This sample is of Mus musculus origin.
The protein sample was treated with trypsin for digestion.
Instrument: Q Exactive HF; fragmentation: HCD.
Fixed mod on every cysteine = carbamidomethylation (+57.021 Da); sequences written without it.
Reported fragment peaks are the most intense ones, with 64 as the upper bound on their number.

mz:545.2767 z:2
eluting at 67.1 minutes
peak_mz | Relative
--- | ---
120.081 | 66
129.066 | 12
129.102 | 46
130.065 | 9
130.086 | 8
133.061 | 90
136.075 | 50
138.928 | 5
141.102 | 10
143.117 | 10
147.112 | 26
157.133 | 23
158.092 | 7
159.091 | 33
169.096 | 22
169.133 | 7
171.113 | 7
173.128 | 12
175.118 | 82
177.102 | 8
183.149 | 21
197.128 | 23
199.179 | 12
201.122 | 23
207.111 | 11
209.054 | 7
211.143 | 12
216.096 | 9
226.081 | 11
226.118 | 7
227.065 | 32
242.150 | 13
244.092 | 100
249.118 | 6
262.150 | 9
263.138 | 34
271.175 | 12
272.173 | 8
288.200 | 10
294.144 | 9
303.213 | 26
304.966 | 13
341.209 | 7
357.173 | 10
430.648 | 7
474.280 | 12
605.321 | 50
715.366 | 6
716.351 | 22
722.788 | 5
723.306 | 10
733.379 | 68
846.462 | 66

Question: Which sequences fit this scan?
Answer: DQLQMWIR (confidence 0.99)

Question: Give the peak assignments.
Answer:
  175.12 y1 +R
  288.20 y2 +I
  474.28 y3 +W
  605.32 y4 +M
  733.38 y5 +Q
  846.46 y6 +L
  244.09 b2 +DQ
  357.17 b3 +L
  158.09 y1-NH3
  271.18 y2-NH3
  716.35 y5-NH3
  226.08 b2-H2O
  227.07 b2-NH3
  216.10 a2
  242.15 QL internal
  159.09 imm. W

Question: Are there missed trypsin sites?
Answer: None present.

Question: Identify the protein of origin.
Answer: Torsin-1A (Tor1a, Q9ER39), residues 150 to 157.

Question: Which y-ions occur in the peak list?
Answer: y1, y2, y3, y4, y5 and y6.

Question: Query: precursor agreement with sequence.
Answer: The deviation from the calculated m/z of 545.2791 is -4.4 ppm.